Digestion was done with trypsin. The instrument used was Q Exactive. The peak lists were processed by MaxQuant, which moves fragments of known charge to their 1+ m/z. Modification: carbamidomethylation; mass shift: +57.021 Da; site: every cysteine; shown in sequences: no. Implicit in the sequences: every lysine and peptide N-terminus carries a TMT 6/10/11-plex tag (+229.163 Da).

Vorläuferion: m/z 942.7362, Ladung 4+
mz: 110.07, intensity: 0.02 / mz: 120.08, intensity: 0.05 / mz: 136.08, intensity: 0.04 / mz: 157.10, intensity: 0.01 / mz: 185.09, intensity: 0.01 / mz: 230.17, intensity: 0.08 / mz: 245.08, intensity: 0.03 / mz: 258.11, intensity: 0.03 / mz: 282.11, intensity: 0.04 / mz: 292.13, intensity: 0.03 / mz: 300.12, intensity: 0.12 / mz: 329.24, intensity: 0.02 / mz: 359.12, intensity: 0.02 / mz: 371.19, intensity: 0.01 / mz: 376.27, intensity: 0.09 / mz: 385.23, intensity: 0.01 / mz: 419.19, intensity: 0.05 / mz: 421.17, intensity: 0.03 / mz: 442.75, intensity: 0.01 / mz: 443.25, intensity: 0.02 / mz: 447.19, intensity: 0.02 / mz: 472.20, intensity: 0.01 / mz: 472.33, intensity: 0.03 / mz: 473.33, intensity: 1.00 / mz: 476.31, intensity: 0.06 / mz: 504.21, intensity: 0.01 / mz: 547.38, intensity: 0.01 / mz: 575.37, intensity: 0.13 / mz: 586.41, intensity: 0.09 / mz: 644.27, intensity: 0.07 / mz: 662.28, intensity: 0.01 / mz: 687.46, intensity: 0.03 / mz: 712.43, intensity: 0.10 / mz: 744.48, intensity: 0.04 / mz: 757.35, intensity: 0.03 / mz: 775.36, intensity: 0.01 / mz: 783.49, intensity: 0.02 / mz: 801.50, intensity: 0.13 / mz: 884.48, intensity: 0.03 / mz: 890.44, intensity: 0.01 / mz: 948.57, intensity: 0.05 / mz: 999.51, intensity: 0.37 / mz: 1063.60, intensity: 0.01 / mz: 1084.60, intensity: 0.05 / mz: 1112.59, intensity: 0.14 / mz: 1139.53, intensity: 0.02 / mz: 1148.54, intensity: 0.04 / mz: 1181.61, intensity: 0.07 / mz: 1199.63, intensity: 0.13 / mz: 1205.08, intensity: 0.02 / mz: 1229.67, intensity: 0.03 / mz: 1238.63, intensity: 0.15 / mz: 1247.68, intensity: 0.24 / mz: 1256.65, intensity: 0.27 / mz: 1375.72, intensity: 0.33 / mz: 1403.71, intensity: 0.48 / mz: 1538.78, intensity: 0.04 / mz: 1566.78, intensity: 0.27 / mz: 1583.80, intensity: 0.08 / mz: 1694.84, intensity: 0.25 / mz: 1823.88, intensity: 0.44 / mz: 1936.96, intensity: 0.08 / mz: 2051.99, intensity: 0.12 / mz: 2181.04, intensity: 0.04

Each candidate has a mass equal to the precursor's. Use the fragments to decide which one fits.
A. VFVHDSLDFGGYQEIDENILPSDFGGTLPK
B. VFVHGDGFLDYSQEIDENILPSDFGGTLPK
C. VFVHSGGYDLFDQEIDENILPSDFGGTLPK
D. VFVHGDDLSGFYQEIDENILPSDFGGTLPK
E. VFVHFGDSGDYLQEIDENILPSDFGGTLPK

D
Matched b and y ion counts: 20 for A, 22 for B, 19 for C, 27 for D and 19 for E.

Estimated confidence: 99%
Explained peaks: 110.07 = imm H, 120.08 = imm F, 136.08 = imm Y, 157.10 = internal PS-CO, 185.09 = internal PS, 230.17 = tag ion, 245.08 = internal DE, 258.11 = internal QE, 282.11 = internal PSD-H2O, 292.13 = internal YQ, 300.12 = internal PSD, 329.24 = b1, 359.12 = internal DEN, 371.19 = internal QEI, 376.27 = y1, 385.23 = b5 2+, 421.17 = internal YQE, 442.75 = b6 2+, 447.19 = internal PSDF, 472.20 = internal IDEN, 473.33 = y2, 476.31 = b2, 504.21 = internal PSDFG, 547.38 = a3, 575.37 = b3, 586.41 = y3, 687.46 = y4, 712.43 = b4, 744.48 = y5, 783.49 = y6-H2O, 801.50 = y6, 884.48 = b6, 948.57 = y7, 999.51 = b7, 1063.60 = y8, 1084.60 = a8, 1112.59 = b8, 1139.53 = b18-NH3 2+, 1181.61 = b9-H2O, 1199.63 = b9, 1229.67 = y10-H2O, 1238.63 = b10-H2O, 1247.68 = y10, 1256.65 = b10, 1375.72 = a11, 1403.71 = b11, 1538.78 = a12, 1566.78 = b12, 1694.84 = b13, 1823.88 = b14, 1936.96 = b15, 2051.99 = b16, 2181.04 = b17